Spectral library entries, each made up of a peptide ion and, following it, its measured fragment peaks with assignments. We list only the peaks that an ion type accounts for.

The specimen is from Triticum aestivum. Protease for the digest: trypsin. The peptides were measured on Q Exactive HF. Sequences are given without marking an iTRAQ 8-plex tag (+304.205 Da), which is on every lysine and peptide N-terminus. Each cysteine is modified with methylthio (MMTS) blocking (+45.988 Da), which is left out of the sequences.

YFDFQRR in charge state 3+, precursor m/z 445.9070
101.071	7	immonium Q
112.087	21	immonium R-NH3
136.075	51	immonium Y
158.092	11	y1-NH3+
175.119	76	y1+
235.107	8	internal FD-CO
263.102	9	internal FD
295.163	11	y4-NH3++
303.676	100	y4++
305.210	21	intact tag
314.193	8	y2-NH3+
440.277	17	a1+
442.251	25	y3-NH3+
468.272	51	b1+
589.319	26	y4-NH3+
606.346	6	y4+
615.339	7	b2+
704.346	23	y5-NH3+
730.367	28	b3+
851.415	12	y6-NH3+
Confidence in the match: good, 95%

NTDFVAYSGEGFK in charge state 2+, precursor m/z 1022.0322
136.075	20	immonium Y
419.250	66	b1+
451.313	28	y1+
598.378	21	y2+
635.323	100	b3+
754.398	18	a4+
782.392	67	b4+
881.457	52	b5+
952.494	48	b6+
1162.594	25	y8+
Confidence in the match: firm, 99%